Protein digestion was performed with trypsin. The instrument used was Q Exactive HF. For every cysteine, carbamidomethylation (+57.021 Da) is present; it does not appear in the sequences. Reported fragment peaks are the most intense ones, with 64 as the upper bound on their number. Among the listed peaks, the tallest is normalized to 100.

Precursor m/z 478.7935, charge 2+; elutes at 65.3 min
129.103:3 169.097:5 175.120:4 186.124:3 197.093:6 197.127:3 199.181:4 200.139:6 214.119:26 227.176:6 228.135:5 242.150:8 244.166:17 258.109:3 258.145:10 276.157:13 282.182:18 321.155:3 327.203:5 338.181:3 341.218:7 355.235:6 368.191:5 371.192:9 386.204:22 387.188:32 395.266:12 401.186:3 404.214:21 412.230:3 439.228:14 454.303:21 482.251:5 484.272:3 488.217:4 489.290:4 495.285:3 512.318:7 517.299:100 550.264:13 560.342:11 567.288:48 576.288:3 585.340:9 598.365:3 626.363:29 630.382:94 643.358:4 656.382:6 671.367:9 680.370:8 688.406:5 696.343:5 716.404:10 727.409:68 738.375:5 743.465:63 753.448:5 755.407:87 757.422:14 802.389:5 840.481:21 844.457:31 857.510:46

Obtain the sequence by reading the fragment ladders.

The precursor at m/z 478.7935, charge 2+, has a neutral mass of 955.572 Da.

Reading from the C-terminal end, the y series starts at water plus a proton (19.018):
y2 276.157: +257.139 = perhaps E + K, or R + T (order unknown)
y3 404.214: +128.057 = Q
y4 517.299: +113.085 = L/I
y5 630.382: +113.083 = L/I
y6 743.465: +113.083 = L/I
y7 857.510: +114.045 = N
Interval from the last y ion to the full peptide (MH+): 99.07 = V

b ladder from the N-terminus, baseline proton = 1.007:
b2 214.119: +213.112 = perhaps G + R, or N + V (order unknown)
b3 327.203: +113.084 = L/I

Combined: VNLLLQ[257.139]. These steps give only the mass of each gap. L is written for L/I.

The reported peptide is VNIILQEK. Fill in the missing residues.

The gap of 257.139 is EK, calculated 257.138.
Total: 955.570 Da calculated, 955.572 Da from the precursor.

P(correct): 0.99
Fragment ions:
- y1-H2O, 129.10
- a2, 186.12
- b2-NH3, 197.09
- int. II-CO, 199.18
- int. NI-CO, 200.14
- b2, 214.12
- int. II, 227.18
- int. NI, 228.14
- int. LQ, 242.15
- int. QE, 258.11
- y2-H2O, 258.15
- y2, 276.16
- b3, 327.20
- int. NII, 341.22
- int. ILQ, 355.24
- int. LQE, 371.19
- y3-H2O, 386.20
- y3-NH3, 387.19
- y3, 404.21
- y4, 517.30
- y5, 630.38
- y6, 743.47
- y7-NH3, 840.48
- y7, 857.51
Apparently also in the isolation window: ISTAMPIPK/2 at m/z 479.28, with y2 244.17, y4 454.30, y5 585.34, y6 656.38, y8 844.46